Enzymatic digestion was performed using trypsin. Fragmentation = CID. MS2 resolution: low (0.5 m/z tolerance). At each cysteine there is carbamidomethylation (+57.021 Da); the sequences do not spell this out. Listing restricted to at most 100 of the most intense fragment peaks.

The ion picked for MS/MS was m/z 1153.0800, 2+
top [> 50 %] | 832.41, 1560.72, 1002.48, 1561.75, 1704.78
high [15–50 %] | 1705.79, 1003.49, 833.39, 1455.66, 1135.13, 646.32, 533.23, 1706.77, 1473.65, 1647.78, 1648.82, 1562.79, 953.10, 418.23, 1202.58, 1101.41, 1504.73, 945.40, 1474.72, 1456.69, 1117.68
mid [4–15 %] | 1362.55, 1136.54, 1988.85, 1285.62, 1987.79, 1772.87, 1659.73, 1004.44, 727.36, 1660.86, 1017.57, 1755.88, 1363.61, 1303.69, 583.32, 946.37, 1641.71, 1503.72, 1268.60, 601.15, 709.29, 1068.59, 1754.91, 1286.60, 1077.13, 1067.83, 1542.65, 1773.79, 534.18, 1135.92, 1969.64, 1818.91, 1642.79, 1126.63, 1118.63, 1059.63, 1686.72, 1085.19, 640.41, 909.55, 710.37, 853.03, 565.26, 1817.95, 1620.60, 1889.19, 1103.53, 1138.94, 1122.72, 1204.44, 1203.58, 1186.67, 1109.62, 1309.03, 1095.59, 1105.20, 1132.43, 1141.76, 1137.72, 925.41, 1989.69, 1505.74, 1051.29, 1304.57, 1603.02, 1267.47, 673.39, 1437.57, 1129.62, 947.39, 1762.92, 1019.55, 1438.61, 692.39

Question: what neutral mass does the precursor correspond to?
Subtract 1.00728 from the m/z and multiply the result by 2: 2304.145 Da.

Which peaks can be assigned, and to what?
418.23 (y4); 533.23 (y5 +D); 646.32 (y6 +I); 832.41 (y7 +W); 945.40 (y8 +L); 1002.48 (y9 +G); 1101.41 (y10 +V); 1202.58 (y11 +T); 1362.55 (y12 +C); 1560.72 (y14 +PT); 1647.78 (y15 +S); 1704.78 (y16 +G); 853.03 (y16^2); 1817.95 (y17 +I); 909.55 (y17^2); 953.10 (y18^2 +S); 1017.57 (y19^2 +E); 601.15 (b6); 1204.44 (b12); 1303.69 (b13 +V); 1473.65 (b15 +GL); 1659.73 (b16 +W); 1772.87 (b17 +I); 1542.65 (y14-H2O); 1686.72 (y16-H2O); 583.32 (b6-H2O); 640.41 (b7-H2O); 727.36 (b8-H2O); 925.41 (b10-H2O); 1285.62 (b13-H2O); 1455.66 (b15-H2O); 1641.71 (b16-H2O); 1754.91 (b17-H2O); 534.18 (y5 isotope); 833.39 (y7 isotope); 946.37 (y8 isotope); 1003.49 (y9 isotope); 1203.58 (y11 isotope); 1286.60 (b13-H2O isotope); 1304.57 (b13 isotope); 1363.61 (y12 isotope); 1456.69 (b15-H2O isotope); 1474.72 (b15 isotope); 1561.75 (y14 isotope); 1642.79 (b16-H2O isotope); 1648.82 (y15 isotope); 1660.86 (b16 isotope); 1705.79 (y16 isotope); 1773.79 (b17 isotope); 1818.91 (y17 isotope)

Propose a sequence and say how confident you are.
VATESIGSPTCTVGLWIDVGSR (high)

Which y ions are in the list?
y4, y5, y6, y7, y8, y9, y10, y11, y12, y14, y15, y16, y17, y18 and y19.

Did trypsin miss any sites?
No missed cleavages.